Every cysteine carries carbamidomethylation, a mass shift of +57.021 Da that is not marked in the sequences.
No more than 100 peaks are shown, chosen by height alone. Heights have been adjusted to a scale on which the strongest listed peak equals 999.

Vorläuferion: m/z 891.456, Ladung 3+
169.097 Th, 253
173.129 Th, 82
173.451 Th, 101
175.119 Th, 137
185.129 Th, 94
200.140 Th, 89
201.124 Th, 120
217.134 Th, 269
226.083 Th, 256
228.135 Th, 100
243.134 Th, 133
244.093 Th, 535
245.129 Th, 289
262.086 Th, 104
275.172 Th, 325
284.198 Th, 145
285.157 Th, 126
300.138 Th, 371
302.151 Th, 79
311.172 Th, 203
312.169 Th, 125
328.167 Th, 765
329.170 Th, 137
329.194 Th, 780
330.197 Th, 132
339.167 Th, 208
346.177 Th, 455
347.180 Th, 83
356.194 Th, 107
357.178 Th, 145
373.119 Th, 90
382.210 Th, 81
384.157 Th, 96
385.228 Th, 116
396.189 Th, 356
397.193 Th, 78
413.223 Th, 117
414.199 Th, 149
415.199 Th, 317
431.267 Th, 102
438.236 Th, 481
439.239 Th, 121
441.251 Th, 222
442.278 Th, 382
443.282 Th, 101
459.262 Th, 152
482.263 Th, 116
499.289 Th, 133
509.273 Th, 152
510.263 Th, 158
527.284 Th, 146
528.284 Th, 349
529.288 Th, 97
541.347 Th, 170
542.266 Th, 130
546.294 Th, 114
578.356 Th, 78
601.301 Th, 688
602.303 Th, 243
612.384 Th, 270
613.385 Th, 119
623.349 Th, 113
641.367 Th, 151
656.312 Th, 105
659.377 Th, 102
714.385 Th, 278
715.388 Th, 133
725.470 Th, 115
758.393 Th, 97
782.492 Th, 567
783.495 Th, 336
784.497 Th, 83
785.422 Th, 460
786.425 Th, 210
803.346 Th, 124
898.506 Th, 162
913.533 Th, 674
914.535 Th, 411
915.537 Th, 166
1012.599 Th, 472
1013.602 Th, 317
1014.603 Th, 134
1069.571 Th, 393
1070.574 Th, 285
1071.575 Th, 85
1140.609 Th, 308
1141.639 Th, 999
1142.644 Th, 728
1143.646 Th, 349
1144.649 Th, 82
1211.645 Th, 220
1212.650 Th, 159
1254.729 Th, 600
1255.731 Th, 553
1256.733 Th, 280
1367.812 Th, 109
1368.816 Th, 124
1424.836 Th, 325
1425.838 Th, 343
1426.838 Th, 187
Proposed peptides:
- ISPFTIPAMIENM(ox)AAGNIAIYYGAK (prob. 55%)
- ISPFTIPAM(ox)IENMAAGNIAIYYGAK (prob. 40%)
Identified fragments under the best match: a2 at 173.129, y2-H2O at 200.140, b2 at 201.124, y3 at 275.172, internal GNI at 285.157, internal PAM at 300.138, internal PFT-H2O at 328.167, internal PFT-H2O 13C at 329.170, internal IEN-H2O at 339.167, internal PFT at 346.177, internal PFT 13C at 347.180, internal AGNI at 356.194, internal IEN at 357.178, internal YYG at 384.157, internal IPAM at 413.223, y4 at 438.236, y4 13C at 439.239, internal PFTI at 459.262, b5-H2O at 528.284, b5-H2O 13C at 529.288, internal PAMIE at 542.266, b5 at 546.294, y5 at 601.301, y5 13C at 602.303, b6-H2O at 641.367, internal PAMIEN at 656.312, b6 at 659.377, y6 at 714.385, y6 13C at 715.388, y7 at 785.422, y7 13C at 786.425, y8 at 898.506, y10 at 1069.571, y10 13C at 1070.574, y10 13C2 at 1071.575, y11 at 1140.609, y12 at 1211.645, y12 13C at 1212.650

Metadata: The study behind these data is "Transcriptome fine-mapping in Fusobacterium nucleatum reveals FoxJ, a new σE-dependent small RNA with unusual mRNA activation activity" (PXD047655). The sample derives from Fusobacterium nucleatum subsp. nucleatum ATCC 23726. Conditions of this sample: strain: ATCC 23726; material: cells; genome: NZ_CP028109.1. The proteins had been digested by trypsin. Note that the data were acquired on Orbitrap Fusion with HCD fragmentation.